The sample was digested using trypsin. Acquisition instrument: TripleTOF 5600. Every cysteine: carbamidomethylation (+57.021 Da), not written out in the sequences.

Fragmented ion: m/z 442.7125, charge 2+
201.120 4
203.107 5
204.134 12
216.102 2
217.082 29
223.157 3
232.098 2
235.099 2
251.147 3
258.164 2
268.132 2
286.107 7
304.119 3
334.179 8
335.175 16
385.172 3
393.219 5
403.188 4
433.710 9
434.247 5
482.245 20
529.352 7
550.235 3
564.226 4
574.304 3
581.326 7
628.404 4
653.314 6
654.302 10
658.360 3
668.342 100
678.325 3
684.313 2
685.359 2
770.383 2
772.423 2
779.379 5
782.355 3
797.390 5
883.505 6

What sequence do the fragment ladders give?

For the precursor at m/z 442.7125 in charge state 2+, the neutral mass is 883.410 Da.

y ladder as read from the C-terminus, with water plus a proton (19.018) as the base:
y2 204.134: +185.116 = tentatively G + K, order unknown
y3 335.175: +131.041 = M
y4 482.245: +147.070 = F
y? 668.342: +186.097 = tentatively W, or S + V, order unknown
y? 797.390: +129.048 = E
How far from the last y ion to MH+? 87.03 = S

b series, read from the N-terminus, beginning at a proton (1.007):
b2 217.082: +216.075 = tentatively D + T, or E + S, order unknown
b3 304.119: +87.037 = S
b4 403.188: +99.069 = V

Together the steps give SESVFM(185.116 Da), with each open stretch written as its mass.

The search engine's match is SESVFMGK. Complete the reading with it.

185.116 Da is GK, whose residues add up to 185.116.
The peptide's calculated mass is 883.411 Da.

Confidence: near certain
Matched peaks:
mz,ion
668.34,y6
217.08,b2
482.25,y4
335.18,y3
204.13,y2
433.71,precursor-H2O 2+
334.18,internal SVF
286.11,b3-H2O
779.38,y7-H2O
797.39,y7
403.19,b4
304.12,b3
385.17,b4-H2O